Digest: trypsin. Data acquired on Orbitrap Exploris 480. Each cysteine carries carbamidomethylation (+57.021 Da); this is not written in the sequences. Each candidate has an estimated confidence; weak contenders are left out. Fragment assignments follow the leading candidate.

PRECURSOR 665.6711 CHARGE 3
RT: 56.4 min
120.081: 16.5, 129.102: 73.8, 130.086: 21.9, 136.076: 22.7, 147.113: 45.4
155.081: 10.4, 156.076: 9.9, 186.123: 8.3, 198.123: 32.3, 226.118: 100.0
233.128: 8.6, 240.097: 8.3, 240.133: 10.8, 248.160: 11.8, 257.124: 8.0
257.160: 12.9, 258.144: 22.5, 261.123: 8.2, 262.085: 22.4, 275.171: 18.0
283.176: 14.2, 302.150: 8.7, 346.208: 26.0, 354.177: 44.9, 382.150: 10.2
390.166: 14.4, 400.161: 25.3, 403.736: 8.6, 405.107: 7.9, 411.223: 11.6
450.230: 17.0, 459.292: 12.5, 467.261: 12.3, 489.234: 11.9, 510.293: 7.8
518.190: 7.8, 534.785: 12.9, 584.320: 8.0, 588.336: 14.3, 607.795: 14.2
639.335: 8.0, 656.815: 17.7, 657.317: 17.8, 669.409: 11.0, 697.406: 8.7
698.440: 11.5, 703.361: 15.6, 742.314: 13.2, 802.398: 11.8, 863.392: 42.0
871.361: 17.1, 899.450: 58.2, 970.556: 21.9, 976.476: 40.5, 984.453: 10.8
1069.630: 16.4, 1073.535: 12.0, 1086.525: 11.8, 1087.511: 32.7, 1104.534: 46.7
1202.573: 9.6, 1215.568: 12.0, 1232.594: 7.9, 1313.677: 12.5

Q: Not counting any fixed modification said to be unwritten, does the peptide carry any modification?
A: Nope.

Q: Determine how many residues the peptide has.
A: 17 amino acid residues.

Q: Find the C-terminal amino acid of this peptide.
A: K = lysine.

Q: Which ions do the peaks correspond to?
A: [(147.11, "y1 +K"), (248.16, "y2 +T"), (411.22, "y3 +Y"), (510.29, "y4 +V"), (639.34, "y5 +E"), (802.40, "y6 +Y"), (899.45, "y7 +P"), (450.23, "y7 2+"), (1313.68, "y11"), (400.16, "b3 +FDH"), (129.10, "y1-H2O"), (130.09, "y1-NH3"), (382.15, "b3-H2O"), (283.18, "internal PGK"), (302.15, "internal PGF"), (390.17, "internal PYE"), (489.23, "internal PYEV"), (584.32, "internal PGKPGF"), (120.08, "immonium F"), (136.08, "immonium Y")]

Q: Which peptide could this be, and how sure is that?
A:
1) FDHPGKPGFIPYEVYTK	0.99

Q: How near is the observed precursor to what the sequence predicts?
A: Computed m/z 665.6719, giving -1.2 ppm error.